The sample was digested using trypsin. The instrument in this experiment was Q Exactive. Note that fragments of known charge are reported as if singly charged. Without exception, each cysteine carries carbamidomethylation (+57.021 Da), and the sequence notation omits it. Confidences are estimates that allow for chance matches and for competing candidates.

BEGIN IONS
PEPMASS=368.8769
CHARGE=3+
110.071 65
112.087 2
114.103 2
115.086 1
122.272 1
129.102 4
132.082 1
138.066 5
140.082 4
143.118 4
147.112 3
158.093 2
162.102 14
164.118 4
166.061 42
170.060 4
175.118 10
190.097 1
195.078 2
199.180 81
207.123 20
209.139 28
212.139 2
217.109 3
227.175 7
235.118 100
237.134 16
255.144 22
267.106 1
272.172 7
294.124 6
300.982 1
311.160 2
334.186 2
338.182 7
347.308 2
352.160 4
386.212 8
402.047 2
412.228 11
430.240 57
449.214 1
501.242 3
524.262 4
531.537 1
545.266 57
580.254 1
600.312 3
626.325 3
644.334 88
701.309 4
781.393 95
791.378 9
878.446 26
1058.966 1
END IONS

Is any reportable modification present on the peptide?
None.

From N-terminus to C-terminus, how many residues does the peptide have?
It has 10 residues.

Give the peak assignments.
175.118 = y1 +R, 272.172 = y2 +P, 430.240 = y4 +GT, 545.266 = y5 +D, 644.334 = y6 +V, 781.393 = y7 +H, 878.446 = y8 +P, 227.175 = b2 +LI, 158.093 = y1-NH3, 255.144 = y2-NH3, 412.228 = y4-H2O, 626.325 = y6-H2O, 199.180 = a2, 207.123 = internal PH-CO, 209.139 = internal HV-CO, 235.118 = internal PH, 237.134 = internal HV, 334.186 = internal PHV, 352.160 = internal HVD, 449.214 = internal PHVD, 110.071 = imm H, 112.087 = imm R-NH3

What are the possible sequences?
LIPHVDGTPR, probability 99%